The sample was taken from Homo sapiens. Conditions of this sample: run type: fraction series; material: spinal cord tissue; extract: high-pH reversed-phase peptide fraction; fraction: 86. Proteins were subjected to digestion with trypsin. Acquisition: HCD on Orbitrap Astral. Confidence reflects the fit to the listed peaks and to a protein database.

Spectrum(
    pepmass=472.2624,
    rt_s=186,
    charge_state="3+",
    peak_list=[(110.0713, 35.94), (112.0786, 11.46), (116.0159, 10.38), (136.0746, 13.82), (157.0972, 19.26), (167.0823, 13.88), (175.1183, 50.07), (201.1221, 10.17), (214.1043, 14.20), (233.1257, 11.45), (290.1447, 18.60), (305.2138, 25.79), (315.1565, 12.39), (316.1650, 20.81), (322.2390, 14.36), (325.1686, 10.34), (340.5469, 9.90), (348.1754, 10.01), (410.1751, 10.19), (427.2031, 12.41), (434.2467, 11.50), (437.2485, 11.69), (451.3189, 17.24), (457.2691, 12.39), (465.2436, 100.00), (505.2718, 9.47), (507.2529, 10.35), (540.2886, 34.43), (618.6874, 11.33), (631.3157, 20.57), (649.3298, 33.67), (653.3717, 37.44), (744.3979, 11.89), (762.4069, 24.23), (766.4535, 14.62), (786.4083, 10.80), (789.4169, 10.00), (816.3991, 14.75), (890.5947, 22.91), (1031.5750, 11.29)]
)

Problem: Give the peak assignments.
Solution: 175.1183: y1 +R, 290.1447: y2 +D, 427.2031: y3 +H, 214.1043: y3(2+), 540.2886: y4 +L, 653.3717: y5 +I, 766.4535: y6 +I, 465.2436: b1 +[TMTpro]-C[Carbamidomethyl], 649.3298: b3 +PS, 762.4069: b4 +I, 410.1751: y3-17, 631.3157: b3-18, 744.3979: b4-18, 437.2485: a1, 201.1221: int SI, 110.0713: imm(H), 305.2138: tag ion

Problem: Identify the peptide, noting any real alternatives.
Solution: [TMTpro]-C[Carbamidomethyl]PSIILHDR
Assignment confidence: almost certain, 99%

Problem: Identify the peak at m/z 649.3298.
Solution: m/z 649.3298 is due to b3, that is, the first 3 residues (CPS), charge 1+.

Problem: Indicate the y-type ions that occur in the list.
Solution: y1, y2, y3, y4, y5 and y6.

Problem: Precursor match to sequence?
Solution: m/z (calc) = 472.2647; error = -4.9 ppm.